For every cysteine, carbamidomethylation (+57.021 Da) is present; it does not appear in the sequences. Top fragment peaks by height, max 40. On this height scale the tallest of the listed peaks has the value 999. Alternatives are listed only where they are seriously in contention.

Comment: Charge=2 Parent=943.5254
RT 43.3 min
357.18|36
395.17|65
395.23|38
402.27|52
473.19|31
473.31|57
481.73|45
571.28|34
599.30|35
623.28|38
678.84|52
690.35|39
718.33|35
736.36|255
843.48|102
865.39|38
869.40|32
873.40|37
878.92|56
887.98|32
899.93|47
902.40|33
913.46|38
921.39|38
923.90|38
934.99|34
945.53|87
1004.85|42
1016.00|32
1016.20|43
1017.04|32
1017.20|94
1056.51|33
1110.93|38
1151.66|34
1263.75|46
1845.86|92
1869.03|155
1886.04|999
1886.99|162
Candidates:
#1 EAHGLDLPVEPAALAAAIK (probable, 90%)
Formula: C85H140N22O26 | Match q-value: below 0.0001 | From protein: NAD(FAD)-utilizing dehydrogenase (CCNA_00674, A0A0H3C4C5) | Residues: 322-340 | Residues the ladder does not order: E1-A2, H3-G4, L5-D6, P8-L14, A16-K19
What each peak is: y4 = 402.27; y5 = 473.31; y13 = 1263.75; y17(2+) = 843.48; b4 = 395.17; b6 = 623.28; b7 = 736.36; precursor = 1886.04

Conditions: The sample derives from Caulobacter vibrioides NA1000. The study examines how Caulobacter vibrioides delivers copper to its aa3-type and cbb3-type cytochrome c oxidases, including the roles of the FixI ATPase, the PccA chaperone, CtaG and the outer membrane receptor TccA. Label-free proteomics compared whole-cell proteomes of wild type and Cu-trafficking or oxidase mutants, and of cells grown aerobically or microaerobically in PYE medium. The sample: strain: NA1000; material: whole cells. Digest: trypsin. The mass spectrometer used for acquisition was timsTOF Pro.